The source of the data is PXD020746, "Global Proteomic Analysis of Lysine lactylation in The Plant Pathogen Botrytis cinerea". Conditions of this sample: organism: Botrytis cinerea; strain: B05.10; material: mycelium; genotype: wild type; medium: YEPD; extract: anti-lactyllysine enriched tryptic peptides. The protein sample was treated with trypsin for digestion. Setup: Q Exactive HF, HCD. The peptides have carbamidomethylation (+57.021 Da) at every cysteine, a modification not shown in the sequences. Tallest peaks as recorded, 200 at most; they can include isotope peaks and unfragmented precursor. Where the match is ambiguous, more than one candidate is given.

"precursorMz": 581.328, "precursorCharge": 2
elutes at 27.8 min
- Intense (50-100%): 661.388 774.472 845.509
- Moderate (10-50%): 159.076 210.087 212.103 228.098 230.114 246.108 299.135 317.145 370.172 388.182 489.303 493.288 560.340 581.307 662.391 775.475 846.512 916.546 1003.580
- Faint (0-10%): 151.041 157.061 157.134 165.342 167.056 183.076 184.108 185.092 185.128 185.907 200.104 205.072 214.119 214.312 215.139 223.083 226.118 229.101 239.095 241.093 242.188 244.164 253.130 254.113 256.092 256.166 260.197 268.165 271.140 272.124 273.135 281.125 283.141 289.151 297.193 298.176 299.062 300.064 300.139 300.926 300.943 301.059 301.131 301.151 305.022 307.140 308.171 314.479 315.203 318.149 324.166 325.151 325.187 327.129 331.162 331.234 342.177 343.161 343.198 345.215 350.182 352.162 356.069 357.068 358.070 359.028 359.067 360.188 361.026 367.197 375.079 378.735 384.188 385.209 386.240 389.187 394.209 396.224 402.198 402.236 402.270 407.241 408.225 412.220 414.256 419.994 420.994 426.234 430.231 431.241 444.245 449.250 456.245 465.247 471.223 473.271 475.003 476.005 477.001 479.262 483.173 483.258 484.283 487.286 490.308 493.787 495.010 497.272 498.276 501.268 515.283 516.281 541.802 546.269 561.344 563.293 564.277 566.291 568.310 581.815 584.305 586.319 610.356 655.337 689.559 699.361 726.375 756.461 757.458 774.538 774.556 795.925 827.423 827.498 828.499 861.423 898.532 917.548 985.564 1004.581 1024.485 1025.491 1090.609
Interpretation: ASSAALTASAALK [99%]
Modified residues: none
Calculated mass: 1160.6401 Da
Explained intensity: 69%
Cleavages seen: 11 of 12
Explained peaks:
m/z 157.134: int(AL-28)
m/z 159.076: b2
m/z 185.128: int(AL)
m/z 212.103: int(SAA-18)
m/z 215.139: int(LT)
m/z 228.098: b3-18
m/z 229.101: b3-18 iso1
m/z 230.114: int(SAA)
m/z 242.188: y2-18
m/z 246.108: b3
m/z 256.166: int(AAL)
m/z 260.197: y2
m/z 289.151: a4
m/z 299.135: b4-18
m/z 300.139: b4-18 iso1
m/z 301.151: int(ASAA)
m/z 317.145: b4
m/z 318.149: b4 iso1
m/z 331.162: int(TASA)
m/z 331.234: y3
m/z 343.198: int(SAAL)
m/z 360.188: a5
m/z 370.172: b5-18
m/z 378.735: y8-18(2+)
m/z 388.182: b5
m/z 389.187: b5 iso1
m/z 402.270: y4
m/z 414.256: y9-18(2+)
m/z 473.271: a6
m/z 483.258: b6-18
m/z 489.303: y5
m/z 490.308: y5 iso1
m/z 493.288: y11-18(2+)
m/z 493.787: y11-18(2+) iso1
m/z 501.268: b6
m/z 560.340: y6
m/z 561.344: y6 iso1
m/z 584.305: b7-18
m/z 655.337: b8-18
m/z 661.388: y7
m/z 662.391: y7 iso1
m/z 756.461: y8-18
m/z 757.458: y8-18 iso1
m/z 774.472: y8
m/z 775.475: y8 iso1
m/z 827.498: y9-18
m/z 828.499: y9-18 iso1
m/z 845.509: y9
m/z 846.512: y9 iso1
m/z 898.532: y10-18
m/z 916.546: y10
m/z 917.548: y10 iso1
m/z 985.564: y11-18
m/z 1003.580: y11
m/z 1004.581: y11 iso1
m/z 1090.609: y12